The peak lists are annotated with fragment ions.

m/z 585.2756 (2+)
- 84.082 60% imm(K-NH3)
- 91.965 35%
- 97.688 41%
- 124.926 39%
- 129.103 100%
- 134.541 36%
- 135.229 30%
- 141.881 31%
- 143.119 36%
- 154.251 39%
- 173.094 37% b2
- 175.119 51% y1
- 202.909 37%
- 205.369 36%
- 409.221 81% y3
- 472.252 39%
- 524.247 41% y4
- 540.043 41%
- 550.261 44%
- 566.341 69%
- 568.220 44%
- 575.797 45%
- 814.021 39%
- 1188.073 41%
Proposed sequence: ATTDKEDAYR
Confidence: 0.90
Formula: C48H76N14O20 | Error: +0.5 ppm | Bond coverage: 4 of 9 | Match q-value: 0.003 | Neutral mass: 1168.537 Da

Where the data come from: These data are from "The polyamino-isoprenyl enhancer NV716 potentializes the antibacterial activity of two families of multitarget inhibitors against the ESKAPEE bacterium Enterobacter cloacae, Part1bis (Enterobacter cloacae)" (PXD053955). Source species: Enterobacter cloacae. Digest: trypsin. The experiment used Q Exactive Plus as its mass spectrometer. Peaks come from MaxQuant's processed lists, in which most multiply charged fragments are given as 1+.